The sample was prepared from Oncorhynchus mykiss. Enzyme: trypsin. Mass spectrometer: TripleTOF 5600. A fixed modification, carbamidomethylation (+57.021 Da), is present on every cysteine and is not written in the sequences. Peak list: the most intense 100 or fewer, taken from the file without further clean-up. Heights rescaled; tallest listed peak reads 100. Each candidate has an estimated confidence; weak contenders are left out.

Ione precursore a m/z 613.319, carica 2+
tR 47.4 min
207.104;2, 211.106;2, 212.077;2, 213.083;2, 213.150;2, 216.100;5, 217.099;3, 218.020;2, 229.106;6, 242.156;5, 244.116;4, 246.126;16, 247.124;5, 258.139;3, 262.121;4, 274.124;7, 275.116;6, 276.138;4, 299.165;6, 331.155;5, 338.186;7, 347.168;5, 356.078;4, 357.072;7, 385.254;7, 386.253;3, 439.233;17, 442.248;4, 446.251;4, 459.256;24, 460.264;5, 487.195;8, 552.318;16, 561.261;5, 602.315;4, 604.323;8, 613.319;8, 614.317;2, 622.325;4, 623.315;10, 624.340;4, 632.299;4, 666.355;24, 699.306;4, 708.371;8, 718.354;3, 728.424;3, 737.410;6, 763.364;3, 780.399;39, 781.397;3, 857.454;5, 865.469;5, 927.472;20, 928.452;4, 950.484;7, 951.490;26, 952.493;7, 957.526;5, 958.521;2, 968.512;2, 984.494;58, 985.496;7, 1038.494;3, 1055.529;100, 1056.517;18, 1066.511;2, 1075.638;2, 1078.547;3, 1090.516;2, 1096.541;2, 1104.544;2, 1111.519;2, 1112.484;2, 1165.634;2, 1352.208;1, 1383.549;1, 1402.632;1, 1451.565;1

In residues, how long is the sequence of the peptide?
It contains 11 residues.

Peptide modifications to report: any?
Modifications to report: none.

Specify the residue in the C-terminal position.
R, that is, arginine.

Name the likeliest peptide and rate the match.
AVAGFNNITYR 99%

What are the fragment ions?
1055.529 → y9
984.494 → y8
780.399 → y6
666.355 → y5
927.472 → y7
439.233 → y3
552.318 → y4
604.323 → precursor-H2O^2+
613.319 → precursor^2+
338.186 → y2
985.496 → y8 iso1
262.121 → internal-FN
1038.494 → y9-NH3
763.364 → y6-NH3
781.397 → y6 iso1

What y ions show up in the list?
y2, y3, y4, y5, y6, y7, y8 and y9.

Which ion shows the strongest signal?
The ion y9 gives the peak at m/z 1055.529; it corresponds to the last 9 residues (AGFNNITYR), charge 1+.